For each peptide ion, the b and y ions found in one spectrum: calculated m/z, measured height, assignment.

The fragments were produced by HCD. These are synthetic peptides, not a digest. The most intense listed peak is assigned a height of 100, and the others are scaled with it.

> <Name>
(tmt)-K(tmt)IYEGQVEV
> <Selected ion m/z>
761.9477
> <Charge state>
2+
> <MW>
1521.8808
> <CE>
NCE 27
mz,I(rel),Ion
247.129,2.0,y2
346.197,2.0,y3
496.813,12.0,b4^2+
525.323,3.0,b5^2+
587.428,4.0,b1
589.353,47.0,b6^2+
638.887,78.0,b7^2+
700.512,3.0,b2
703.408,100.0,b8^2+
823.383,1.0,y7
863.576,2.0,b3
992.618,3.0,b4
1049.640,2.0,b5
1177.698,6.0,b6
1276.767,3.0,b7

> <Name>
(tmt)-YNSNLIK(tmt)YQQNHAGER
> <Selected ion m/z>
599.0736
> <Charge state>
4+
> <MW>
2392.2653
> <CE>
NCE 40
mz,I(rel),Ion
175.119,83.0,y1
181.095,6.0,y3^2+
285.143,13.0,y5^2+
361.183,34.0,y3
393.234,23.0,b1
432.220,67.0,y4
507.276,36.0,b2
569.279,32.0,y5
594.308,37.0,b3
646.392,62.0,b7^2+
683.322,29.0,y6
708.351,100.0,b4
727.924,14.0,b8^2+
730.384,27.0,y10^2+
740.392,5.0,b15^3+
786.926,17.0,y11^2+
791.953,14.0,b9^2+
811.381,19.0,y7
821.435,55.0,b5
843.468,7.0,y12^2+
855.983,7.0,b10^2+
913.004,13.0,b11^2+
934.520,16.0,b6
939.439,10.0,y8
1102.502,15.0,y9

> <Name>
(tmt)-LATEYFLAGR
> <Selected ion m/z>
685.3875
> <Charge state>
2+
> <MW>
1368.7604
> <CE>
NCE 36
mz,I(rel),Ion
175.119,100.0,y1
232.140,13.0,y2
303.178,14.0,y3
343.254,77.0,b1
414.291,36.0,b2
416.262,16.0,y4
515.339,18.0,b3
563.330,12.0,y5
644.382,68.0,b4
726.393,37.0,y6
807.445,72.0,b5
855.436,12.0,y7
954.513,46.0,b6
956.484,29.0,y8
1027.521,44.0,y9
1067.597,14.0,b7
1138.635,4.0,b8

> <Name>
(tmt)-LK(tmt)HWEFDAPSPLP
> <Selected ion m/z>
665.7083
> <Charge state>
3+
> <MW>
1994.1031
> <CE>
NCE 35
mz,I(rel),Ion
116.071,57.0,y1
229.155,2.0,y2
326.207,3.0,y3
343.254,2.0,b1
419.289,7.0,b3^2+
512.329,6.0,b4^2+
576.850,21.0,b5^2+
650.384,12.0,b6^2+
700.512,3.0,b2
707.898,100.0,b7^2+
743.416,89.0,b8^2+
791.943,13.0,b9^2+
835.459,30.0,b10^2+
837.571,3.0,b3
883.985,3.0,b11^2+
940.527,2.0,b12^2+
1152.693,1.0,b5
1414.788,3.0,b7
1485.825,3.0,b8

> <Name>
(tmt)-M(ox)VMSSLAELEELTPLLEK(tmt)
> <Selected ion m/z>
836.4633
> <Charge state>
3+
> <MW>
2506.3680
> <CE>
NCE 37
mz,I(rel),Ion
376.276,61.0,y1
414.773,13.0,y5^2+
505.318,44.0,y2
607.315,10.0,b3
618.402,52.0,y3
731.486,17.0,y4
781.379,20.0,b5
828.539,100.0,y5
894.463,28.0,b6
929.587,20.0,y6
965.500,26.0,b7
1042.671,7.0,y7
1094.542,37.0,b8
1171.714,6.0,y8
1207.626,8.0,b9
1336.669,7.0,b10

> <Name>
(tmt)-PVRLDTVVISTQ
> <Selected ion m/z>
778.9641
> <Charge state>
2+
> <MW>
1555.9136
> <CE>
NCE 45
mz,I(rel),Ion
147.076,100.0,y1
248.124,34.3,y2
327.223,2.9,b1
335.156,2.9,y3
426.291,21.4,b2
456.279,70.0,b6^2+
505.813,52.9,b7^2+
555.348,27.1,b8^2+
582.393,11.4,b3
611.890,4.3,b9^2+
695.477,4.3,b4
810.503,62.8,b5
911.551,30.0,b6
1010.620,25.7,b7
1109.688,15.7,b8

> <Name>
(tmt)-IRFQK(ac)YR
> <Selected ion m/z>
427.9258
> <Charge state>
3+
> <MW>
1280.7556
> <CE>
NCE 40
mz,I(rel),Ion
175.119,100.0,y1
250.181,31.0,b2^2+
338.182,66.0,y2
343.254,71.0,b1
387.745,30.0,b4^2+
470.262,17.0,y6^2+
472.798,21.0,b5^2+
508.288,72.0,y3
636.346,39.0,y4
646.424,18.0,b3
774.482,28.0,b4
783.415,59.0,y5

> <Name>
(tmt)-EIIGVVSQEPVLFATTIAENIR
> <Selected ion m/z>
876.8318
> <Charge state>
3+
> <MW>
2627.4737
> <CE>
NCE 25
mz,I(rel),Ion
175.119,9.0,y1
359.213,4.0,b1
402.246,12.0,y3
472.297,5.0,b2
531.289,23.0,y4
585.381,8.0,b3
602.326,43.0,y5
624.851,7.0,y11^2+
642.402,7.0,b4
715.410,27.0,y6
722.912,39.0,y13^2+
741.471,46.0,b5
787.433,7.0,y14^2+
816.457,22.0,y7
840.539,67.0,b6
917.505,52.0,y8
927.571,16.0,b7
988.542,56.0,y9
1055.630,12.0,b8
1135.611,58.0,y10
1184.672,100.0,b9
1248.695,22.0,y11
1380.794,12.0,b11
1444.816,51.0,y13
1573.858,5.0,y14

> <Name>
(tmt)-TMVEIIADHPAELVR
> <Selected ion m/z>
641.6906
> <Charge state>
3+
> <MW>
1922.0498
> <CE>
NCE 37
mz,I(rel),Ion
175.119,17.0,y1
274.187,2.0,y2
331.218,5.0,b1
342.706,9.0,y6^2+
387.271,8.0,y3
411.235,13.0,y7^2+
462.258,13.0,b2
468.749,1.0,y8^2+
504.267,2.0,y9^2+
516.314,5.0,y4
560.809,2.0,y10^2+
561.327,21.0,b3
587.351,13.0,y5
620.334,5.0,b9^2+
684.404,100.0,y6
690.369,74.0,b4
704.379,1.0,b11^2+
768.900,5.0,b12^2+
803.453,49.0,b5
821.463,26.0,y7
825.442,2.0,b13^2+
916.538,11.0,b6
936.490,9.0,y8
987.575,6.0,b7
1007.527,13.0,y9
1102.602,26.0,b8
1120.611,4.0,y10
1233.695,1.0,y11